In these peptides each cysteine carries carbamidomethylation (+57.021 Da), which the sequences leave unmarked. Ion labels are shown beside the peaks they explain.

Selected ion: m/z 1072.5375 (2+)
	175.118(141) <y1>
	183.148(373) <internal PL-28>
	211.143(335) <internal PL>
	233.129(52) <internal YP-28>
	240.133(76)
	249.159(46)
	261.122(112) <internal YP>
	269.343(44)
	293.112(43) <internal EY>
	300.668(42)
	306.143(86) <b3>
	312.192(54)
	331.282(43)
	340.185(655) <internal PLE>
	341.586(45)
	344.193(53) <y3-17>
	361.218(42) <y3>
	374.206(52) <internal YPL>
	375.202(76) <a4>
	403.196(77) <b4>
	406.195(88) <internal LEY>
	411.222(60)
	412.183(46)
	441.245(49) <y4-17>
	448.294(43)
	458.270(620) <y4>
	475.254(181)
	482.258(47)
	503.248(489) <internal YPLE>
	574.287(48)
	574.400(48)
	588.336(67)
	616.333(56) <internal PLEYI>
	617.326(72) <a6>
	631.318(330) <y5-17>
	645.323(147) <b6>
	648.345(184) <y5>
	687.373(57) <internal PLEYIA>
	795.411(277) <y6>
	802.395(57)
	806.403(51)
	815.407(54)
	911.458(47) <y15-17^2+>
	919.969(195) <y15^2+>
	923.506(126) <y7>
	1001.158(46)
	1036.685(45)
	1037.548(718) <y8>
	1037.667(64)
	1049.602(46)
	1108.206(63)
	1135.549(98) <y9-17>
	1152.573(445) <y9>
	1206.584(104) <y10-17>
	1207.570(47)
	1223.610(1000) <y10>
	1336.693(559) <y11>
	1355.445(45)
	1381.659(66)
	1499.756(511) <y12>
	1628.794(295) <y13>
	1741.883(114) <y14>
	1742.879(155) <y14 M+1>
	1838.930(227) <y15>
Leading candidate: AAYPLEYIADNKFW[+3.9949]PSVR
Estimated confidence: 0.90
Matched intensity: 86%
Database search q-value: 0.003
Protein: Glycine dehydrogenase (decarboxylating) (gcvP, A5FMT0)
Position in protein: 908-925
Taxon: Flavobacterium johnsoniae
Observed mass: 2143.060 Da

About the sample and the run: The sample under study is from Flavobacterium johnsoniae UW101. Digestion of the proteins employed trypsin. The experiment used Orbitrap Fusion Lumos as its mass spectrometer.